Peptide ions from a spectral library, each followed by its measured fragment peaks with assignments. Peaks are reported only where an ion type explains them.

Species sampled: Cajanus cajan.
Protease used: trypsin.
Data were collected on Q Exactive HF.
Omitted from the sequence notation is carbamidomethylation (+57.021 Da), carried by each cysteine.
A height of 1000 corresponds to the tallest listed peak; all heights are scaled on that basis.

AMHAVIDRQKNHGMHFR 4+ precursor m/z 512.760
143.118: 290 (int(AV-CO))
158.092: 180 (y1-NH3)
171.113: 78 (int(AV))
175.090: 535 (a2)
175.119: 756 (y1)
181.109: 359 (int(HA-CO))
209.103: 627 (int(HA))
230.127: 244 (y3(2+))
269.106: 264 (int(MH))
322.133: 333 (b3-H2O)
322.187: 221 (y2)
324.158: 109 (y5(2+))
340.143: 361 (b3)
392.687: 286 (y6(2+))
442.221: 87 (y3-NH3)
459.247: 465 (y3)
546.619: 216 (y13(3+))
570.298: 305 (y14(3+))
570.634: 376 (y14(3+) 13C)
590.289: 440 (y4)
615.987: 60 (y15(3+))
630.282: 76 (y5-NH3)
647.309: 1000 (y5)
655.837: 323 (y10(2+))
761.381: 219 (y12-NH3(2+))
769.890: 407 (y12(2+))
784.366: 220 (y6)
810.912: 99 (y13-NH3(2+))
819.425: 484 (y13(2+))
846.431: 228 (y14-NH3(2+))
854.946: 457 (y14(2+))
898.414: 67 (y7)
Reliability: 0.99